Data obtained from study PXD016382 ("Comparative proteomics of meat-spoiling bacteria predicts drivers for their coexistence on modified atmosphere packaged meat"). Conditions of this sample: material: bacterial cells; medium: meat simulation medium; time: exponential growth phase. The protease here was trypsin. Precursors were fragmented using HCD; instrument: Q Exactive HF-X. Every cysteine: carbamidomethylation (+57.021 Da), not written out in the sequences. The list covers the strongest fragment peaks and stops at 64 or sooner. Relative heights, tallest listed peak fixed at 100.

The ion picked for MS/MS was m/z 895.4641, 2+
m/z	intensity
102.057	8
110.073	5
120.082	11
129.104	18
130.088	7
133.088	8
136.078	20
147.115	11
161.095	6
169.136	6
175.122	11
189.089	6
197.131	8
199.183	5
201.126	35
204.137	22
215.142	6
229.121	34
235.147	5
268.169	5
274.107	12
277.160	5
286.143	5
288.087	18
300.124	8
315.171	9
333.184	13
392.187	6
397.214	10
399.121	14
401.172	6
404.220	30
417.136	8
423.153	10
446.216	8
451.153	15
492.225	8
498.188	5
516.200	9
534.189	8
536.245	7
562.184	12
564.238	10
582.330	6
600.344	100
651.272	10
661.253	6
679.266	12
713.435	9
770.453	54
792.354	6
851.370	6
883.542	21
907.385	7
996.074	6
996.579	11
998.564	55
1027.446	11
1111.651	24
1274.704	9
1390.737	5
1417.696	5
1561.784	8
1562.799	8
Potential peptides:
#1 VEN[Deamidated]GDYIDIGLPVAEGK [very likely, 95%]
PTMs: deamidation on N3
Calculated mass: 1788.8782 Da
Mass error: +19.8 ppm
Order taken from the database: V1-E2, N3-G4, P12-V13
Peak annotations:
147.115 → y(1)
204.137 → y(2)
333.184 → y(3)
404.220 → y(4)
600.344 → y(6)
713.435 → y(7)
770.453 → y(8)
883.542 → y(9)
998.564 → y(10)
1111.651 → y(11)
1274.704 → y(12)
1561.784 → y(15)
229.121 → b(2)
401.172 → b(4)
516.200 → b(5)
679.266 → b(6)
792.354 → b(7)
907.385 → b(8)
129.104 → y(1)-H2O
130.088 → y(1)-NH3
315.171 → y(3)-H2O
582.330 → y(6)-H2O
498.188 → b(5)-H2O
661.253 → b(6)-H2O
201.126 → a(2)
651.272 → a(6)
169.136 → PV-CO internal
197.131 → PV internal
268.169 → GLP internal
277.160 → YI internal
286.143 → DIG internal
288.087 → N[Deamidated]GD internal
392.187 → DYI internal
397.214 → PVAE internal
451.153 → N[Deamidated]GDY internal
102.057 → immonium E
136.078 → immonium Y
1562.799 → y(15) iso1